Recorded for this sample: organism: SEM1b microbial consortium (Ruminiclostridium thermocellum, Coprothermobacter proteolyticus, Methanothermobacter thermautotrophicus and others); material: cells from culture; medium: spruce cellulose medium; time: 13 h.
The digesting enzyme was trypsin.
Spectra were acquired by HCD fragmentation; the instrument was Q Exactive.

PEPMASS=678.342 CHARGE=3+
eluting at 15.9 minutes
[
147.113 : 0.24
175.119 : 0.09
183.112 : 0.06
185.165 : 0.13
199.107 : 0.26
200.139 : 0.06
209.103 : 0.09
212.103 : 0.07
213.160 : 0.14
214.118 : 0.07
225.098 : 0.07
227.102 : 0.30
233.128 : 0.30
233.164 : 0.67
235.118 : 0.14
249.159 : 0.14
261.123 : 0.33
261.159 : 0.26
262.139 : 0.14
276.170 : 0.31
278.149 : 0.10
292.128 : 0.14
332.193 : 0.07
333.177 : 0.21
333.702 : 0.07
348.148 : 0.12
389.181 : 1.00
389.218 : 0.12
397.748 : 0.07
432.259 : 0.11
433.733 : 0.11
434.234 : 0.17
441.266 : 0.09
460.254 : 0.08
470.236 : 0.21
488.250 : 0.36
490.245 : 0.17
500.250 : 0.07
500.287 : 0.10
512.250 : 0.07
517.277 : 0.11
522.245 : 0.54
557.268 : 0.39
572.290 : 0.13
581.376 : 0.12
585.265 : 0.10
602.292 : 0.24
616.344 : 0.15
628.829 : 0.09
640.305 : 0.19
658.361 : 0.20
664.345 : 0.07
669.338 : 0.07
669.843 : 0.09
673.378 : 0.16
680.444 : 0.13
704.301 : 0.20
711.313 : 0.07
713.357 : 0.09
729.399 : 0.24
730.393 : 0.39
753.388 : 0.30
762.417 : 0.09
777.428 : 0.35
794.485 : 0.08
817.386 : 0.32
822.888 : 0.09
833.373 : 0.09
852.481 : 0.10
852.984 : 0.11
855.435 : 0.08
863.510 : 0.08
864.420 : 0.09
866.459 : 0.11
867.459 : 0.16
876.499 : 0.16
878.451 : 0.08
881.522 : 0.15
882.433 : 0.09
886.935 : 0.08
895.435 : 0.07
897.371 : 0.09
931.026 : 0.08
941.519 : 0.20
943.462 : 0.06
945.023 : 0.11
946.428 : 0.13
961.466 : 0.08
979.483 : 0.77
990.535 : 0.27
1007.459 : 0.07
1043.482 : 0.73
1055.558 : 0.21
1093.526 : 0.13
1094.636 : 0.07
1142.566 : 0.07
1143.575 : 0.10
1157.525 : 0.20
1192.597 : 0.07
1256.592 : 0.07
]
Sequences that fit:
* IFKPYQVNPELM(ox)SHADK - 0.99
Chemical formula: C92H141N23O27S
Theoretical neutral mass: 2032.0088 Da
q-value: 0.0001
Protein: Ornithine carbamoyltransferase (argF, B5Y9F2)
Location: 247-263
Protein's organism: Coprothermobacter proteolyticus
Precursor neutral mass: 2032.004 Da
Order not fixed by the main ion series: I1-F2, P4-Q6
Fragment matches: 147.113 -> y1 | 233.164 -> a2 | 261.159 -> b2 | 262.139 -> y2 | 333.177 -> y3 | 389.181 -> int. PYQ | 389.218 -> b6++ | 470.236 -> y4 | 488.250 -> int. PYQV | 490.245 -> y9-CH4SO++ | 517.277 -> int. KPYQ | 522.245 -> y9++ | 557.268 -> y5 | 602.292 -> int. PYQVN | 640.305 -> y6-CH4SO | 704.301 -> y6 | 711.313 -> int. PELM(ox)SH | 753.388 -> y7-CH4SO | 777.428 -> b6 | 817.386 -> y7 | 822.888 -> y14++ | 876.499 -> b7 | 882.433 -> y8-CH4SO | 886.935 -> y15++ | 946.428 -> y8 | 979.483 -> y9-CH4SO | 990.535 -> b8 | 1043.482 -> y9 | 1093.526 -> y10-CH4SO | 1157.525 -> y10 | 1192.597 -> y11-CH4SO | 1256.592 -> y11